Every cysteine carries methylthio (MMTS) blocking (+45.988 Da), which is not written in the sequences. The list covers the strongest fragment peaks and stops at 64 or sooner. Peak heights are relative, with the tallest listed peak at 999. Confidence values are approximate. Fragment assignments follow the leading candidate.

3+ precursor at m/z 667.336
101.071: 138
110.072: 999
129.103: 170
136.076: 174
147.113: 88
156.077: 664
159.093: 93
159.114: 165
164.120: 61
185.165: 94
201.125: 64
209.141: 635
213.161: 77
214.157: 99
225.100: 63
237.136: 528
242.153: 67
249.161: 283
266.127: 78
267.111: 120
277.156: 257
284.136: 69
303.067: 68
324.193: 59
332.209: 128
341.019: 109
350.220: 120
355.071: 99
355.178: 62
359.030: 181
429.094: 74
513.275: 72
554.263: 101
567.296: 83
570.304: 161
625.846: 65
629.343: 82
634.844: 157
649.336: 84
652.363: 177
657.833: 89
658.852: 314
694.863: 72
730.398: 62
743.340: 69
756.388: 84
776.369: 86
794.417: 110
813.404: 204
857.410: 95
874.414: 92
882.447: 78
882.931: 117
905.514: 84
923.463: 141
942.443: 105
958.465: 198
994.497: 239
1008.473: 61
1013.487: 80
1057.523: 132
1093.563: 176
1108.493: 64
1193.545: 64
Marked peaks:
156.08	y1 +H
284.14	y2 +Q
355.18	y3 +A
743.34	y6 +MWA
1008.47	y8 +HQ
1193.55	y10 +GQ
776.37	y14²⁺
882.45	y16²⁺ +IV
237.14	b2 +HV
350.22	b3 +I
629.34	b12²⁺
694.86	b13²⁺ +M
266.13	y2-H2O
267.11	y2-NH3
923.46	y17-NH3²⁺
332.21	b3-H2O
209.14	a2
185.17	internal-VI-CO
201.13	internal-VT
213.16	internal-VI
101.07	imm Q
110.07	imm H
159.09	imm W
Candidate: HVIVTTGVGQHQMWAAQH
Estimated probability: 0.99
Chemical formula: C88H134N28O24S | Theoretical neutral mass: 1998.9846 Da | Explained intensity: 47% | Cleavages seen: 10 of 17 | Protein match: Acetolactate synthase catalytic subunit, mitochondrial (ILV2, P07342) | Protein positions: 490-507 | Protein's organism: Saccharomyces cerevisiae | Termini: one end was not made by the enzyme | Residues the ladder does not order: H1-V2, T5-V8, G9-Q10, H11-Q12, W14-A15

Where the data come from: This sample is of Saccharomyces cerevisiae origin. The peptides come from proteins digested with trypsin.